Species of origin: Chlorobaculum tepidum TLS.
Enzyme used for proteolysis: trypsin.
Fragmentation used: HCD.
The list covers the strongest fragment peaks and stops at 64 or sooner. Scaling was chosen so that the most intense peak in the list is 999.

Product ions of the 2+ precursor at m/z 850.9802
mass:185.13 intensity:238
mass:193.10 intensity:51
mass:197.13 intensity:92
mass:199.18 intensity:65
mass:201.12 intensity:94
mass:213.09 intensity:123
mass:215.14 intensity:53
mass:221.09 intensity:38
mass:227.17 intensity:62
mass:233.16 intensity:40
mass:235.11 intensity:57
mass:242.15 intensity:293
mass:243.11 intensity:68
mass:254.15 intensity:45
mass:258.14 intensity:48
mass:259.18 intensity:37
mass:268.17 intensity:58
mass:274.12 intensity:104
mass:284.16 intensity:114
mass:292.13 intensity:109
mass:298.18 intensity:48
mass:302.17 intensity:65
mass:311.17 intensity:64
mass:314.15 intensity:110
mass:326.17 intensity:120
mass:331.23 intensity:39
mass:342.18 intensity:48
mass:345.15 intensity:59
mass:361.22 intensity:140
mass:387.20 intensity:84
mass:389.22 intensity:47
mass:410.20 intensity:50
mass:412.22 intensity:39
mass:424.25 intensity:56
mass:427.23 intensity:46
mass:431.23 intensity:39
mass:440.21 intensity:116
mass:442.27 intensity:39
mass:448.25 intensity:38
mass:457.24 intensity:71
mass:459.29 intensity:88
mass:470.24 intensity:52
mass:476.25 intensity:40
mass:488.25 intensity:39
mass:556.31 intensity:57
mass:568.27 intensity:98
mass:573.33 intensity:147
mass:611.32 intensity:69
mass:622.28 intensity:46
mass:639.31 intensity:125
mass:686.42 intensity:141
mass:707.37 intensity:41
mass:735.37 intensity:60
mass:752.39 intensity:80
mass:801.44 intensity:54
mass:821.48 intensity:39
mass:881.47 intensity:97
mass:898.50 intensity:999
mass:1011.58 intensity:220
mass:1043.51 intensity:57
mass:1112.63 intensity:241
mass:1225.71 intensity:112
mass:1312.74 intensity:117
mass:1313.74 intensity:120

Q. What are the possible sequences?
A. AIGFSLTLPDINQALK
ID confidence: 0.99

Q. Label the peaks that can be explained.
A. b2+ = 185.13, internal-LT-H2O = 197.13, internal-SL = 201.12, internal-PD = 213.09, internal-LT = 215.14, internal-FS = 235.11, b3+ = 242.15, internal-NQ = 243.11, internal-GFS-H2O = 274.12, internal-SLT-H2O = 284.16, internal-GFS = 292.13, internal-SLT = 302.17, internal-NQA = 314.15, internal-LPD = 326.17, y3+ = 331.23, a4+ = 361.22, b4+ = 389.22, internal-INQA = 427.23, internal-PDIN = 440.21, y4-NH3+ = 442.27, a5+ = 448.25, y4+ = 459.29, b5+ = 476.25, y5-NH3+ = 556.31, internal-PDINQ = 568.27, y5+ = 573.33, internal-PDINQA = 639.31, y6+ = 686.42, y7+ = 801.44, y8-NH3+ = 881.47, y8+ = 898.50, y9+ = 1011.58, y10+ = 1112.63, y11+ = 1225.71, y12+ = 1312.74, y12+ isotope = 1313.74

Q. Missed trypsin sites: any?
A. Zero missed sites.

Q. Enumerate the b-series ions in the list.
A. b2, b3, b4 and b5.